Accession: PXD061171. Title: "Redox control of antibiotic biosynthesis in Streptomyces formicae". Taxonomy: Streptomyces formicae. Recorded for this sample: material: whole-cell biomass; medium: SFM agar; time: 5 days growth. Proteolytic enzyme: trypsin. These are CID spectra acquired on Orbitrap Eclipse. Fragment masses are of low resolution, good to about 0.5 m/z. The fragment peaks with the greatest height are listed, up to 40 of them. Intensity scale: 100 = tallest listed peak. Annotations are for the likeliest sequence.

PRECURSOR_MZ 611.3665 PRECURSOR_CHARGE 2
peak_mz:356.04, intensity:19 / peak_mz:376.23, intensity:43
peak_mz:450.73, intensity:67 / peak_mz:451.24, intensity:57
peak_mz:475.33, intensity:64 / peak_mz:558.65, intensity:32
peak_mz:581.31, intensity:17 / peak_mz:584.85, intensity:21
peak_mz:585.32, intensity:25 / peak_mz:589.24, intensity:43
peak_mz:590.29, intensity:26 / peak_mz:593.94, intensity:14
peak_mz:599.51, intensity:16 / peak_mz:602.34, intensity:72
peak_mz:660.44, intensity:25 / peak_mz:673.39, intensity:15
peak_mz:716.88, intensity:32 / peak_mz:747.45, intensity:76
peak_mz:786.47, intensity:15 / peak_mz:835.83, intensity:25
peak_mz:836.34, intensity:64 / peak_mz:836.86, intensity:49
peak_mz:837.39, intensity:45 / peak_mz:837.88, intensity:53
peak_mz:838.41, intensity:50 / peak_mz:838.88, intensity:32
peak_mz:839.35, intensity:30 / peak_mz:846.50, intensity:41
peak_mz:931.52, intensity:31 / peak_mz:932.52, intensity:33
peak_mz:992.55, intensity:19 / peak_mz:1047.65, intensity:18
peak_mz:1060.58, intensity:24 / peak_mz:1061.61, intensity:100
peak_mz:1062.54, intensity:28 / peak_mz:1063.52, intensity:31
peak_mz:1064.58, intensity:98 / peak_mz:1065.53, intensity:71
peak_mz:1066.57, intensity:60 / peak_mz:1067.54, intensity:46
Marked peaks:
- y7, 747.45
- y8, 846.50
- b1, 376.23
- b2, 475.33
- b4, 673.39
- b5, 786.47
- b8, 1047.65
- parent-H2O^2+, 602.34
Assignment: [+304.2071]-AVPTIGFGR
Confidence in the match: 99%
Lower-ranked matches: -
Modifications: a TMTpro tag on the N-terminus | Calculated monoisotopic mass: 1220.7202 Da | Intensity explained: 21% | Cleavages seen: 5 of 8 | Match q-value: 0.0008 | Precursor neutral mass: 1220.718 Da | Order taken from the database: P3-T4, G6-G8